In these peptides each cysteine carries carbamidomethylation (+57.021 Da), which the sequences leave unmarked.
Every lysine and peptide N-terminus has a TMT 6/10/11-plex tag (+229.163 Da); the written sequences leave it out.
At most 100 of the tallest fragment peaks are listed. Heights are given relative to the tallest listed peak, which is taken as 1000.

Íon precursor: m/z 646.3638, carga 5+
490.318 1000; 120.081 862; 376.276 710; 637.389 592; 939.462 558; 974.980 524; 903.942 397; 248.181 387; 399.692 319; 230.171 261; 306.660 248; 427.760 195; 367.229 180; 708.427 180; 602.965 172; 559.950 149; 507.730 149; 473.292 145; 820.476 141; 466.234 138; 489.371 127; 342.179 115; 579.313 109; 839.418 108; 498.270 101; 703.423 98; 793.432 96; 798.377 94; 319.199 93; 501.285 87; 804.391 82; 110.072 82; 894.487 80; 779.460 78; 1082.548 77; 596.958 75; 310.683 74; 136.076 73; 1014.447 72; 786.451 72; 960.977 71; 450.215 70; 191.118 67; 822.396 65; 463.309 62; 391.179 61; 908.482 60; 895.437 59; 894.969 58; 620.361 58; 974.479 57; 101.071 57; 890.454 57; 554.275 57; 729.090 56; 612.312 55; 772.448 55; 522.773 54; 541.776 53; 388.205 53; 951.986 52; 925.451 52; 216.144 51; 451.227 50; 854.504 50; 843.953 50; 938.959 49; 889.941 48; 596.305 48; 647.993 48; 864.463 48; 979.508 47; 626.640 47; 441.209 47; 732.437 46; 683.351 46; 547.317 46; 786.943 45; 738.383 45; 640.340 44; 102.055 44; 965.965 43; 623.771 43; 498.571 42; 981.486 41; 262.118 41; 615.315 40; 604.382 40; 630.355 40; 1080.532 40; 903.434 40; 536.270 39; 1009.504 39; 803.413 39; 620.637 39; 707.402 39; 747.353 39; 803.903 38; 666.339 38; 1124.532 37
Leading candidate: HPDSHQLFIGNLPHEVDKSELK, high
Modified residues: only the fixed ones
Chemical formula: C137[13C]12H234N35[15N]3O41
Calculated monoisotopic mass: 3226.7707 Da
Intensity explained: 25%
Residues whose order the peaks leave open: P2-D3, I9-N11, P13-H14, E15-L21
Identified fragments:
101.071: imm(Q)
102.055: imm(E)
110.072: imm(H)
120.081: imm(F)
230.171: cleaved tag
367.229: b1
376.276: y1
466.234: b6++
522.773: b7++
547.317: y10+++
579.313: b3
596.305: b8++
666.339: b4
703.423: y8++
738.383: b11++
803.413: b5
820.476: y10++

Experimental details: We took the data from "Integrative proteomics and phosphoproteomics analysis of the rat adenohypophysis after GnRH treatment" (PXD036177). The biological material was derived from Rattus norvegicus. Sample conditions: material: adenohypophysis; multiplexed conditions: negative control and GnRH (gonadorelin) treated. Enzyme used for proteolysis: trypsin. Instrument = Q Exactive HF; fragmentation = HCD.